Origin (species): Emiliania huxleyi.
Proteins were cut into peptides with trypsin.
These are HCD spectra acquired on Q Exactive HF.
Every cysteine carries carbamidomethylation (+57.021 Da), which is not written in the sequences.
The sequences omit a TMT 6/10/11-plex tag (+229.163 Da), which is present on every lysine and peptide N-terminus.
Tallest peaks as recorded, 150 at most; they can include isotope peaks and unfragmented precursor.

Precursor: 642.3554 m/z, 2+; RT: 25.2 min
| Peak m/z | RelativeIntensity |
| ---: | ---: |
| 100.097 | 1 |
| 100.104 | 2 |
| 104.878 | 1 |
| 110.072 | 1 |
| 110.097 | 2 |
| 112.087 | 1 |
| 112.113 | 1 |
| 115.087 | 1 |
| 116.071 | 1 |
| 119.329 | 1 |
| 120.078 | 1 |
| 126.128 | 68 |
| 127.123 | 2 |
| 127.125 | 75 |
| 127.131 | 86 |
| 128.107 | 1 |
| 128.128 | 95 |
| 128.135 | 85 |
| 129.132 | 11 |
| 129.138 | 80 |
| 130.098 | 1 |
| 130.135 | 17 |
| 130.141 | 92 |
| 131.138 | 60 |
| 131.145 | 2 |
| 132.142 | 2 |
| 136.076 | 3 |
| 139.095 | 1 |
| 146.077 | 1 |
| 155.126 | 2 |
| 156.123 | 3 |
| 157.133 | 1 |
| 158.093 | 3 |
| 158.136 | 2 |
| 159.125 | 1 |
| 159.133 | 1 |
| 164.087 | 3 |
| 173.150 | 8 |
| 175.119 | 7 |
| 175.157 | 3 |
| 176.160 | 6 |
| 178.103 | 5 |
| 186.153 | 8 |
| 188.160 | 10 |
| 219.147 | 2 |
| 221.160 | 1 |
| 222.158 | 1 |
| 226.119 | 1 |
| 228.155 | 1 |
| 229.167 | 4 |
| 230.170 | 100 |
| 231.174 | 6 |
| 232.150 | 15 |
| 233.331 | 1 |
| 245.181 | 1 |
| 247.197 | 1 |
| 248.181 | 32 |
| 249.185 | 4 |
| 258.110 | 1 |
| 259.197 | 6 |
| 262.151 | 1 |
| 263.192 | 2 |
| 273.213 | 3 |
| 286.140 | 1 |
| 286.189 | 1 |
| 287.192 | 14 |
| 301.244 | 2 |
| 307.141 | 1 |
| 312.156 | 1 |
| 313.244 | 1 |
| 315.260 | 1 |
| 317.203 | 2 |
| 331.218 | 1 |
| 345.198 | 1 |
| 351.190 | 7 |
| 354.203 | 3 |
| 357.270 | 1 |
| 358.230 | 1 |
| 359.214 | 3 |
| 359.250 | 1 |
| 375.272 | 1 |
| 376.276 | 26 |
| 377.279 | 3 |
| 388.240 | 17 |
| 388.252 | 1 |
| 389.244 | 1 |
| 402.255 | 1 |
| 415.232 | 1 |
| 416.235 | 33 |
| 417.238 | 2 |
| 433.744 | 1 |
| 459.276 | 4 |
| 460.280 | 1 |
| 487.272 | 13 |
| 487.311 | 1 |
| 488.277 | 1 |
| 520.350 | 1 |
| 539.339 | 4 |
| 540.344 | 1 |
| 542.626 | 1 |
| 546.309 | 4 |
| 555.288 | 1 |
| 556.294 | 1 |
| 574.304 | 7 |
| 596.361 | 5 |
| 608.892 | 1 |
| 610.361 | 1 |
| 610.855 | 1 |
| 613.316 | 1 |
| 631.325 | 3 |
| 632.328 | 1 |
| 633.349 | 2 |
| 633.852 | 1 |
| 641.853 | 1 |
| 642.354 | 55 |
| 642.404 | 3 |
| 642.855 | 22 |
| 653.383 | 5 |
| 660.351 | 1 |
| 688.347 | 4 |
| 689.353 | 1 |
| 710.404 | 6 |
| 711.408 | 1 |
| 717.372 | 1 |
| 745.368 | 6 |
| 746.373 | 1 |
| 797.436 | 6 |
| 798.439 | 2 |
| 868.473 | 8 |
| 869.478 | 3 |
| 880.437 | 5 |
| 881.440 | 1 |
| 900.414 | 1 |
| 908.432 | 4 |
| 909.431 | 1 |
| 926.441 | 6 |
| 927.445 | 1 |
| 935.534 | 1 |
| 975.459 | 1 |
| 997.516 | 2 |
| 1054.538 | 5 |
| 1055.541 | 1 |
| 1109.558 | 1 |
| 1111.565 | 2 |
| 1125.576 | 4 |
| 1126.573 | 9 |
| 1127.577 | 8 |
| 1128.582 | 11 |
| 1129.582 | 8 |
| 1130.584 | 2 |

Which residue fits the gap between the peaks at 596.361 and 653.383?
Observed 57.022, residue mass 57.021, matched to glycine (G).

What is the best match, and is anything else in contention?
GEASGGGYK
How sure: secure

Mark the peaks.
126.128: tag reporter
127.123: tag reporter
127.125: tag reporter
127.131: tag reporter
128.128: tag reporter
128.135: tag reporter
129.132: tag reporter
129.138: tag reporter
130.135: tag reporter
130.141: tag reporter
131.138: tag reporter
131.145: tag reporter
132.142: tag reporter isotope
136.076: immonium Y
230.170: whole tag
231.174: whole tag isotope
259.197: a1+
287.192: b1+
359.250: y1-NH3+
376.276: y1+
377.279: y1+ isotope
388.240: a2+
389.244: a2+ isotope
416.235: b2+
417.238: b2+ isotope
459.276: a3+
460.280: a3+ isotope
487.272: b3+
488.277: b3+ isotope
539.339: y2+
540.344: y2+ isotope
546.309: a4+
556.294: b4-H2O+
574.304: b4+
596.361: y3+
613.316: b5-H2O+
631.325: b5+
632.328: b5+ isotope
633.349: parent-H2O++
633.852: parent-H2O++ isotope
642.354: parent++
642.855: parent++ isotope
653.383: y4+
660.351: a6+
688.347: b6+
689.353: b6+ isotope
710.404: y5+
711.408: y5+ isotope
717.372: a7+
745.368: b7+
746.373: b7+ isotope
797.436: y6+
798.439: y6+ isotope
868.473: y7+
869.478: y7+ isotope
880.437: a8+
881.440: a8+ isotope
908.432: b8+
909.431: b8+ isotope
997.516: y8+

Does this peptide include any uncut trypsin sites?
No missed sites.

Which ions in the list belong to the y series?
y1, y2, y3, y4, y5, y6, y7 and y8.